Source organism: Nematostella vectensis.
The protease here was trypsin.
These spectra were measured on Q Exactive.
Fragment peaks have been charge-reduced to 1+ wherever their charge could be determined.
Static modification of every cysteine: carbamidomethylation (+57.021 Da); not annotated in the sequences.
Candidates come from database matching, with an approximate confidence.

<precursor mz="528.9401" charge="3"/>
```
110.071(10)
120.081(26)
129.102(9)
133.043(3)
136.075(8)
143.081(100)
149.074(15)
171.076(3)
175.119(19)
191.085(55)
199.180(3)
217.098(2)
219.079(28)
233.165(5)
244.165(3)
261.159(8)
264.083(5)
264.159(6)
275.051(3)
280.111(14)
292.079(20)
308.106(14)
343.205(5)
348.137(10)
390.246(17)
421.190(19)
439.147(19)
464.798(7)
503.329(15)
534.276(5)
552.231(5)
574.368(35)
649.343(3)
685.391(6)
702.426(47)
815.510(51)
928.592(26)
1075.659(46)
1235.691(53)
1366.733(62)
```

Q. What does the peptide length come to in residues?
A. A total of 13 residues.

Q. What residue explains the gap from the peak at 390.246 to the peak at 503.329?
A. Between the peaks lies a gap of 113.083, matching leucine or isoleucine (L/I), for which the residue mass is 113.084.

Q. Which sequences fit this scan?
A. SMMCFLLQALSKR
ID confidence: secure, 99%

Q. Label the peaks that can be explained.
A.
y1 175.119
y3 390.246
y4 503.329
y5 574.368
y6 702.426
y7 815.510
y8 928.592
y8++ 464.798
y9 1075.659
y10 1235.691
y11 1366.733
b2 219.079
y6-NH3++ 343.205
a2 191.085
internal FL-CO 233.165
internal FL 261.159
internal MC-CO 264.083
internal CF-CO 280.111
internal MC 292.079
internal CF 308.106
internal CFL 421.190
internal MCF 439.147
internal CFLL 534.276
internal MCFL 552.231
imm(F) 120.081
imm(C(cam)) 133.043

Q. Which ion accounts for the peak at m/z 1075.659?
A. The peak at m/z 1075.659 is the ion y9, which here means the last 9 residues (FLLQALSKR), charge 1+.